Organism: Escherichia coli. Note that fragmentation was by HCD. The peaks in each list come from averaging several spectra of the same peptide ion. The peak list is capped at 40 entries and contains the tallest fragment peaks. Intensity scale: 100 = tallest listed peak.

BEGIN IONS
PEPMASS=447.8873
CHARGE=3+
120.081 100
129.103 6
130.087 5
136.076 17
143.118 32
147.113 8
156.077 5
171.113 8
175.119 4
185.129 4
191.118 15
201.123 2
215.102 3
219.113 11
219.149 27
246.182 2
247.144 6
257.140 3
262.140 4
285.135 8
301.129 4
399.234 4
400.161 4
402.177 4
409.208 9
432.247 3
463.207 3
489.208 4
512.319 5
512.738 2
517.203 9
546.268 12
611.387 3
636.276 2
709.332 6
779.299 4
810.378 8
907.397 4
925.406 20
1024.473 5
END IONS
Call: VFAVDTYHFDK (high, 99%)
Molecular formula: C64H88N14O18 | Calculated mass: 1340.6401 Da | Explained intensity: 89% | Bond coverage: 9 of 10
Matched peaks: 120.081 Imm-F, 129.103 y1-H2O, 130.087 y1-NH3, 136.076 Imm-Y, 143.118 int AV-CO, 147.113 y1, 171.113 int AV, 191.118 int FA-CO, 215.102 int VD, 219.113 int FA, 219.149 a2, 247.144 b2, 257.140 int HF-CO, 262.140 y2, 285.135 int HF, 301.129 int YH, 400.161 int HFD, 402.177 int TYH, 409.208 y3, 463.207 y7^2, 512.738 y8^2, 517.203 int DTYH, 546.268 y4, 709.332 y5, 810.378 y6, 907.397 y7-H2O, 925.406 y7, 1024.473 y8